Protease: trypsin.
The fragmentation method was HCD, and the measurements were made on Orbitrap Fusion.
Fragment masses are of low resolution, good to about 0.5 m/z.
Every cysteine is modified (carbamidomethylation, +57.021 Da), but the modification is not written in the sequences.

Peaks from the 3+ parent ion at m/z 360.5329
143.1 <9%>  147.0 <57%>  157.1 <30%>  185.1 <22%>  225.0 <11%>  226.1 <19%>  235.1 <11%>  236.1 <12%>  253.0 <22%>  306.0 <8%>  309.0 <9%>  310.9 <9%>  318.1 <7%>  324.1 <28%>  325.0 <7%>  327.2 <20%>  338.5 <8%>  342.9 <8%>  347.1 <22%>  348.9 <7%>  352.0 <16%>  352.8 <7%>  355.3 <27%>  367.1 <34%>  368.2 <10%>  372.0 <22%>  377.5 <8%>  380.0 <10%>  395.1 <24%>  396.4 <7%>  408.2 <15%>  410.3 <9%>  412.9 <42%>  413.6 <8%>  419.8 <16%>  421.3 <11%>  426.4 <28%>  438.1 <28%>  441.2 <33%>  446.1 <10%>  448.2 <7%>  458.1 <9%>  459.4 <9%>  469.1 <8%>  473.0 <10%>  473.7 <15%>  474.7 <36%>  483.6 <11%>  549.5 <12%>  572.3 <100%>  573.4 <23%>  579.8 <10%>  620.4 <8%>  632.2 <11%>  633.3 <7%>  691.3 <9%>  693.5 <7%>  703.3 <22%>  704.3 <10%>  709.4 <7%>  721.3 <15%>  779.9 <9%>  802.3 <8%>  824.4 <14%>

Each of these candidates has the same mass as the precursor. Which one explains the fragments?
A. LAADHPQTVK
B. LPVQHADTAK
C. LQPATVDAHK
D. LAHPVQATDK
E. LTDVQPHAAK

Answer: A
How many b and y ions does each candidate match? 11 for A, 5 for B, 7 for C, 6 for D and 4 for E.

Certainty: 0.99
Ion assignments:
ion	m/z
y1	147.0
y3	347.1
y5	572.3
y6	709.4
y6^2	355.3
y7	824.4
y7^2	412.9
y8^2	448.2
y9^2	483.6
b2	185.1
b7^2	367.1
a2	157.1
y4-NH3 or b9-H2O^2	458.1
y5 M+1	573.4